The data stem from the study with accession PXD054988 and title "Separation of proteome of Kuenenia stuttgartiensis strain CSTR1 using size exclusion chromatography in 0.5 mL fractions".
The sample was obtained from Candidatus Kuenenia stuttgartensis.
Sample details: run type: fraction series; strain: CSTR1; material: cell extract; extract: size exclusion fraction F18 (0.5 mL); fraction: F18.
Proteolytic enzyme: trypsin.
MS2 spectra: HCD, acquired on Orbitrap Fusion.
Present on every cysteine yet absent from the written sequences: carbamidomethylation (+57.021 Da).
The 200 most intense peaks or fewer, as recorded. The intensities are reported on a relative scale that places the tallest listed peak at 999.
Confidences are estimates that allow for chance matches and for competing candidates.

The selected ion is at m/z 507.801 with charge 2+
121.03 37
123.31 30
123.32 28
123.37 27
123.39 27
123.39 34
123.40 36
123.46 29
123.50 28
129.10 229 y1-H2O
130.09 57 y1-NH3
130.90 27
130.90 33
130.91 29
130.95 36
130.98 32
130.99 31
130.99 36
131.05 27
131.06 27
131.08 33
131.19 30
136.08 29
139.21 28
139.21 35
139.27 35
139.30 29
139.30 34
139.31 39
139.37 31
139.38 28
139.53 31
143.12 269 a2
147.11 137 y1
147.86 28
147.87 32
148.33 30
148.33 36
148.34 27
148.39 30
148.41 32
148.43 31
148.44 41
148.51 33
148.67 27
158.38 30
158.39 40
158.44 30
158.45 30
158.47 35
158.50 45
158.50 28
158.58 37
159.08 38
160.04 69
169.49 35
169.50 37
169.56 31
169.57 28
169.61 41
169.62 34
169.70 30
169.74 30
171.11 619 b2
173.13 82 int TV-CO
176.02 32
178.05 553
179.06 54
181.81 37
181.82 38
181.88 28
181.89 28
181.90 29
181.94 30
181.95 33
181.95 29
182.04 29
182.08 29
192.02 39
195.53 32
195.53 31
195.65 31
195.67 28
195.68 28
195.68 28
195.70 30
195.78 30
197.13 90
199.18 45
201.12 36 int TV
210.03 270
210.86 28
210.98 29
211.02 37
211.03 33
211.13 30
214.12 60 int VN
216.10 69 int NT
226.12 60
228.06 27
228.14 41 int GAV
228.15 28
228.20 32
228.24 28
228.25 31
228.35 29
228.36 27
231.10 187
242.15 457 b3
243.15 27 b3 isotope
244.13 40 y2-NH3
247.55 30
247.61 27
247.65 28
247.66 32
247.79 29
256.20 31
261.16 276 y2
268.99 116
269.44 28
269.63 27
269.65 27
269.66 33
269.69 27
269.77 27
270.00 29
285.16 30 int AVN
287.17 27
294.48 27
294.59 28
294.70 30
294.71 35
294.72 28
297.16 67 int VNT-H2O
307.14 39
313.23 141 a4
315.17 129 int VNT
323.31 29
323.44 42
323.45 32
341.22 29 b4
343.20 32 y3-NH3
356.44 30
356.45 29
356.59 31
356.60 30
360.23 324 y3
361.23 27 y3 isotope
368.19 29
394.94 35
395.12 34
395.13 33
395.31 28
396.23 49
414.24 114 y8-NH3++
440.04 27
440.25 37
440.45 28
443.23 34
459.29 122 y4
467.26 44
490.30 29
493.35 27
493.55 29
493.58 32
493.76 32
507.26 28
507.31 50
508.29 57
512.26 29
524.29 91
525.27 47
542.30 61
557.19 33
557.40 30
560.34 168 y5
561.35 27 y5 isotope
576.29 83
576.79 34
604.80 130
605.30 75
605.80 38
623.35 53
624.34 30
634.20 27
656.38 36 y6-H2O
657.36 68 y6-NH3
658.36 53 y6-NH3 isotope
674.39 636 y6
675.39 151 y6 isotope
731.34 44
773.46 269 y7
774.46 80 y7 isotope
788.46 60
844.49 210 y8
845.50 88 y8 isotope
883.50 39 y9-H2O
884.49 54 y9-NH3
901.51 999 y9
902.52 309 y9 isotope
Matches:
1. IGAVNTVVNK | firm, 99%
Modified residues: none
Backbone bonds with an ion: 9 of 9
From protein: Multifunctional fusion protein (aroD, Q1Q0M3)
Stretches of unproven order: none